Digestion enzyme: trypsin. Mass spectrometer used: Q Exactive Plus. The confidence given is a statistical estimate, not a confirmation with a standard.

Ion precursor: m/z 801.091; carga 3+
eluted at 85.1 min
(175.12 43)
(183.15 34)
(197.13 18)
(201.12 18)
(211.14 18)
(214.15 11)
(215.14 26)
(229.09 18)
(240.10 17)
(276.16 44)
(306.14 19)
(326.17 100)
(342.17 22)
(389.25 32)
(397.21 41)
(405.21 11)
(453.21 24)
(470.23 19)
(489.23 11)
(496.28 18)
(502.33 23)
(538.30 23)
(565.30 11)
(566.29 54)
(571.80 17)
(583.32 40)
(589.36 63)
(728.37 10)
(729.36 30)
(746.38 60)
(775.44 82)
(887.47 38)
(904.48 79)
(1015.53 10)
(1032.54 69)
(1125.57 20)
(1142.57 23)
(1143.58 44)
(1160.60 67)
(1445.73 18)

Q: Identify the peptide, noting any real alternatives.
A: QINNIYPIDAVQQEWSLLTR, probability 0.99

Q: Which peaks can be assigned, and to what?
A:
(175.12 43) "y1"
(183.15 34) "int. PI-28"
(197.13 18) "int. LT-18"
(201.12 18) "int. SL"
(211.14 18) "int. PI"
(214.15 11) "a2"
(215.14 26) "int. LT"
(229.09 18) "int. NN"
(240.10 17) "?"
(276.16 44) "y2"
(306.14 19) "?"
(326.17 100) "int. PID"
(342.17 22) "int. INN"
(389.25 32) "y3"
(397.21 41) "int. PIDA"
(405.21 11) "?"
(453.21 24) "b4-17"
(470.23 19) "b4"
(489.23 11) "int. YPID"
(496.28 18) "int. PIDAV"
(502.33 23) "y4"
(538.30 23) "?"
(565.30 11) "b5-18"
(566.29 54) "b5-17"
(571.80 17) "y9-18^2"
(583.32 40) "b5"
(589.36 63) "y5"
(728.37 10) "b6-18"
(729.36 30) "b6-17"
(746.38 60) "b6"
(775.44 82) "y6"
(887.47 38) "?"
(904.48 79) "y7"
(1015.53 10) "?"
(1032.54 69) "y8"
(1125.57 20) "?"
(1142.57 23) "b10"
(1143.58 44) "y9-17"
(1160.60 67) "y9"
(1445.73 18) "y12"

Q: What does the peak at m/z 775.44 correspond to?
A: m/z 775.44 represents y6, namely the last 6 residues (WSLLTR), charge 1+.

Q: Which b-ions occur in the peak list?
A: b4, b5, b6 and b10.

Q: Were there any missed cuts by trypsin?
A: No missed sites.